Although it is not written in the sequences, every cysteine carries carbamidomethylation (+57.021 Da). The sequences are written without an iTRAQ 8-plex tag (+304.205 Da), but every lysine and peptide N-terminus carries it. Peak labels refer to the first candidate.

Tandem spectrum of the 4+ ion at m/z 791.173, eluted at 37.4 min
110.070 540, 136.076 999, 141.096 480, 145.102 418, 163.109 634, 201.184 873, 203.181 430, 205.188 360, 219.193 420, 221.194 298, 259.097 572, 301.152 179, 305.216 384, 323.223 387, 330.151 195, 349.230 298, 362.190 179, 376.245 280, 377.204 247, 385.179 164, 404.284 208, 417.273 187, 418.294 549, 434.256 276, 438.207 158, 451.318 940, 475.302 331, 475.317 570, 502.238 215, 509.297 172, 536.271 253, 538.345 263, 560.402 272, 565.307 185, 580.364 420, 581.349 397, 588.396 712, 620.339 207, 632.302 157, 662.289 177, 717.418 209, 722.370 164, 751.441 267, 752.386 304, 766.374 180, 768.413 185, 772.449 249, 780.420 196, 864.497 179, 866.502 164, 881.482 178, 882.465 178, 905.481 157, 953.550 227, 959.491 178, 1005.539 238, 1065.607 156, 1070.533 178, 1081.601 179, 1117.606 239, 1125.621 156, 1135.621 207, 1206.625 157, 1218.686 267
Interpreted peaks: 110.070 = imm H | 136.076 = imm Y | 305.216 = whole tag | 418.294 = b1 | 451.318 = y1 | 475.317 = b2 | 560.402 = a3 | 580.364 = y2 | 588.396 = b3 | 717.418 = y3 | 864.497 = y4 | 881.482 = y12^2 | 1005.539 = y14^2 | 1081.601 = b8 | 1218.686 = y8
Putative peptide: LGIYSDAGAFTCQVRPGSIFHEK (very strong)
Modified residues: only the fixed ones | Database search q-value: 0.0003 | Protein match: Alpha-galactosidase (Ahy_B10g104153, A0A444X4U2) | Position in protein: 153-175 | Observed mass: 3160.663 Da | Order not fixed by the main ion series: Y4-G8, F10-T11, C12-R15, P16-I19

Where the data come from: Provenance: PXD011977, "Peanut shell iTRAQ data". Sample source (organism): Arachis hypogaea. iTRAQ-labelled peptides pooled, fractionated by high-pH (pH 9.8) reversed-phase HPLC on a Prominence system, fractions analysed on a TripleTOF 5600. Experimental condition: run type: fraction series; material: shell; extract: high-pH reversed-phase peptide fraction; itraq channels: mixed treatment conditions. Digestion was done with trypsin. Instrument = TripleTOF 5600.